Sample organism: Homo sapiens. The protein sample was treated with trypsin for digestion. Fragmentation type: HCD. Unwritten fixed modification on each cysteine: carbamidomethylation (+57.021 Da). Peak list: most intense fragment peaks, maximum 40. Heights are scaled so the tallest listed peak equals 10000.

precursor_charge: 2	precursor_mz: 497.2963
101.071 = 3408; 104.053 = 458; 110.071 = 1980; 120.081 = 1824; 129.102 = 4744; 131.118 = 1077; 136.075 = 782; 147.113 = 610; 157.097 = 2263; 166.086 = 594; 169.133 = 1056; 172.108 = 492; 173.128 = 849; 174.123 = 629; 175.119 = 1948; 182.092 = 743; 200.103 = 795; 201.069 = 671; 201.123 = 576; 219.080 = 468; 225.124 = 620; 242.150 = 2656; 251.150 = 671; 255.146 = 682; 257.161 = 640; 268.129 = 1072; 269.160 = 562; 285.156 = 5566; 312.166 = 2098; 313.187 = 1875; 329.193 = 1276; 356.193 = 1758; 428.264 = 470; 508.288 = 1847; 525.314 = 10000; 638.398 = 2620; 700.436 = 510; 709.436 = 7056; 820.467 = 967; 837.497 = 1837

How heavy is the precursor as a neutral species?
In daltons, 992.578, from (m/z − 1.00728) × 2.

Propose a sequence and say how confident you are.
1. [Carbamyl]-LQALPVGPR 99%

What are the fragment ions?
Imm-Q at 101.071, a1 at 129.102, b1 at 157.097, int. QA-CO at 172.108, y1 at 175.119, int. QA at 200.103, y2-NH3 at 255.146, a2 at 257.161, b2-NH3 at 268.129, b2 at 285.156, y3-NH3 at 312.166, int. QAL at 313.187, y3 at 329.193, b3 at 356.193, y4 at 428.264, y5-NH3 at 508.288, y5 at 525.314, y6 at 638.398, y7 at 709.436, y8-NH3 at 820.467, y8 at 837.497

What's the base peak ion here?
m/z 525.314 represents y5, namely the last 5 residues (PVGPR), charge 1+.

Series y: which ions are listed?
y1, y3, y4, y5, y6, y7 and y8.

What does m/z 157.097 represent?
The ion b1 accounts for m/z 157.097: the first residue (L), charge 1+.